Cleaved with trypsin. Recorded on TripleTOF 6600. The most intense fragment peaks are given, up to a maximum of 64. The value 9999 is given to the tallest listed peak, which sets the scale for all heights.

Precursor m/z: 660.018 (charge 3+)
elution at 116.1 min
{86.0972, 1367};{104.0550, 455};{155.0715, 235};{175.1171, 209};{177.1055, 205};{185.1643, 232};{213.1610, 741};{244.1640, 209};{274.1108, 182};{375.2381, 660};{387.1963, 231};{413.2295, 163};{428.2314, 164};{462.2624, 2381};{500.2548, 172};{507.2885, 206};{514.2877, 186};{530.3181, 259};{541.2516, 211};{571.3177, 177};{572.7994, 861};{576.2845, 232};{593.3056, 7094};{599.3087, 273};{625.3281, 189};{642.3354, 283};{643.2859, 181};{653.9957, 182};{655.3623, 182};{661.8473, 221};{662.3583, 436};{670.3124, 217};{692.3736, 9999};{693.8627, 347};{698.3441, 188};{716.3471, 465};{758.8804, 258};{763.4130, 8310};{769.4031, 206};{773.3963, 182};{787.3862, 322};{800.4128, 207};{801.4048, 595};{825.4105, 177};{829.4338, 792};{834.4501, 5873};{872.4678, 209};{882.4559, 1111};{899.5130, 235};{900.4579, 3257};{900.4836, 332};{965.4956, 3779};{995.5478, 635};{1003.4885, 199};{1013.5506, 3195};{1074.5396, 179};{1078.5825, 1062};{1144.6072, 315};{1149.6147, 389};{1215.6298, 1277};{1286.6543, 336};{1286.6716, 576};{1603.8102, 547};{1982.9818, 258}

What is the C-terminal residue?
The residue is arginine (R).

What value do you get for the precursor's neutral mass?
With 1.00728 as the proton mass, (m/z − 1.00728) × 3 = 1977.032 Da.

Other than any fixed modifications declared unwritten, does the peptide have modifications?
No modification to report.

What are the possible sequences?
{"VLETASDLALMAAVMSSLR": "99%"}

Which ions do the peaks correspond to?
175.1171 -> y1, 375.2381 -> y3, 462.2624 -> y4, 593.3056 -> y5, 692.3736 -> y6, 763.4130 -> y7, 834.4501 -> y8, 965.4956 -> y9, 1078.5825 -> y10, 1149.6147 -> y11, 213.1610 -> b2, 514.2877 -> b5, 716.3471 -> b7, 829.4338 -> b8, 900.4579 -> b9, 1013.5506 -> b10, 1144.6072 -> b11, 1215.6298 -> b12, 1286.6716 -> b13, 1603.8102 -> b16, 576.2845 -> y5-NH3, 698.3441 -> b7-H2O, 882.4559 -> b9-H2O, 995.5478 -> b10-H2O, 185.1643 -> a2, 872.4678 -> a9, 86.0972 -> imm(L/I), 104.0550 -> imm(M)

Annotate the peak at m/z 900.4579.
The ion at m/z 900.4579 is b9, corresponding to the first 9 residues (VLETASDLA), charge 1+.

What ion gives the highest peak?
The ion y6 gives the peak at m/z 692.3736; it corresponds to the last 6 residues (VMSSLR), charge 1+.